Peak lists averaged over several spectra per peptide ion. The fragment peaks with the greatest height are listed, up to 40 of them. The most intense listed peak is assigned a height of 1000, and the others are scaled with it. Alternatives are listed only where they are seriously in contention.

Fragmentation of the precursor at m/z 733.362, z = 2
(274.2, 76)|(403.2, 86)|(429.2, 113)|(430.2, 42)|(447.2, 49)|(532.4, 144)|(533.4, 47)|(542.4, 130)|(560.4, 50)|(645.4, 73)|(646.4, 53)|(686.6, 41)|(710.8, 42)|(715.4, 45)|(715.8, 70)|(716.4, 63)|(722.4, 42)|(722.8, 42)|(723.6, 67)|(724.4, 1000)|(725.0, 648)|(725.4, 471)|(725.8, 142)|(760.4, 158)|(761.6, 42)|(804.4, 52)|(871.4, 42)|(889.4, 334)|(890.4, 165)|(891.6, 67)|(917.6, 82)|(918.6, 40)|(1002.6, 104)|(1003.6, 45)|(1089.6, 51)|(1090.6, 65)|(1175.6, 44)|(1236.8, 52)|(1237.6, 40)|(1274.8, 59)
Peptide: QTFSIEDIEEVR (99%)
Modifications: none; Chemical formula: C63H100N16O24
Annotation: {"274.2": "y2", "403.2": "y3", "447.2": "b4-NH3", "532.4": "y4", "533.4": "y4 M+1", "560.4": "b5-NH3", "645.4": "y5", "724.4": "parent-H2O++", "760.4": "y6", "761.6": "y6 M+1", "804.4": "b7-NH3", "871.4": "y7-H2O", "889.4": "y7", "890.4": "y7 M+1", "917.6": "b8-NH3", "918.6": "b8-NH3 M+1", "1002.6": "y8", "1003.6": "y8 M+1", "1089.6": "y9", "1175.6": "b10-NH3", "1236.8": "y10", "1274.8": "b11-NH3"}

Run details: The sample derives from Danio rerio. MS2 fragmentation method: CID. The fragment scans are low resolution (about ±0.5 m/z).